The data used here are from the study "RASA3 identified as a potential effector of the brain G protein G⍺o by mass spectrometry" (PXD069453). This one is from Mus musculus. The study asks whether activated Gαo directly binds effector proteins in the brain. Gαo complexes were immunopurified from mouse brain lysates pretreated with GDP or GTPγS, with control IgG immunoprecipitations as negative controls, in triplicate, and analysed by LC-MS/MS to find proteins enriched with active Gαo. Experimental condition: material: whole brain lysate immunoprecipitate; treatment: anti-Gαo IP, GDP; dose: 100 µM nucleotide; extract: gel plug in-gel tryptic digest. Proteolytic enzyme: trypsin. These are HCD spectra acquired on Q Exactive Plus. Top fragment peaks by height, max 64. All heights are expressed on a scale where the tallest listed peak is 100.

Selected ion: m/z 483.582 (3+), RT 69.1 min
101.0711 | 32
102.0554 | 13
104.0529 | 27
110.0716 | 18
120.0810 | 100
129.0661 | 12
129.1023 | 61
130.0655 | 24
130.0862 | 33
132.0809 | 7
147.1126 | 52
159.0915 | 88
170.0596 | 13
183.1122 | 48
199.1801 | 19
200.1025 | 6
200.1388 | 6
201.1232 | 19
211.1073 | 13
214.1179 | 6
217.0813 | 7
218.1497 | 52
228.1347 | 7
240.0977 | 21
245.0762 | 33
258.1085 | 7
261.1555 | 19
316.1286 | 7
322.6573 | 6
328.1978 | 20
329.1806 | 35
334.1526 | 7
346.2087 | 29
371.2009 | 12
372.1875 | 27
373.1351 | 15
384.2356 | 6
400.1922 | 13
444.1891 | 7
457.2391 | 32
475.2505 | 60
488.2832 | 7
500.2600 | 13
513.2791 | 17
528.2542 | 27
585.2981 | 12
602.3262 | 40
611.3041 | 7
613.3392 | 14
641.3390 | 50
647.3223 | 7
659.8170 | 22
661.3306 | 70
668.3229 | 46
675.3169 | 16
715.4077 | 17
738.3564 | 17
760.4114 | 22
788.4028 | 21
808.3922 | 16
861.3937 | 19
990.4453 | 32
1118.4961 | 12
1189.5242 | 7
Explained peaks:
| m/z | ion |
|---|---|
| 147.11 | y1 |
| 218.15 | y2 |
| 346.21 | y3 |
| 475.25 | y4 |
| 661.33 | y5 |
| 808.39 | y6 |
| 611.30 | y9 2+ |
| 668.32 | y10 2+ |
| 228.13 | b2 |
| 384.24 | b3 |
| 513.28 | b4 |
| 641.34 | b5 |
| 788.40 | b6 |
| 129.10 | y1-H2O |
| 130.09 | y1-NH3 |
| 201.12 | y2-NH3 |
| 328.20 | y3-H2O |
| 329.18 | y3-NH3 |
| 457.24 | y4-H2O |
| 322.66 | y5-NH3 2+ |
| 659.82 | y10-NH3 2+ |
| 211.11 | b2-NH3 |
| 200.14 | a2 |
| 613.34 | a5 |
| 760.41 | a6 |
| 200.10 | internal-QA |
| 240.10 | internal-EQ-H2O |
| 258.11 | internal-EQ |
| 316.13 | internal-WE |
| 334.15 | internal-FW |
| 400.19 | internal-NRE |
| 444.19 | internal-WEQ |
| 528.25 | internal-NREQ |
| 101.07 | imm Q |
| 102.06 | imm E |
| 120.08 | imm F |
| 159.09 | imm W |
What it could be:
1) INREQFWEQAK, 99%
Mods: none | Elemental formula: C65H97N19O19 | Theoretical neutral mass: 1447.7208 Da | Intensity explained: 68% | Backbone bonds with an ion: 10 of 10 | Organism: Mus musculus | Neutral mass: 1447.724 Da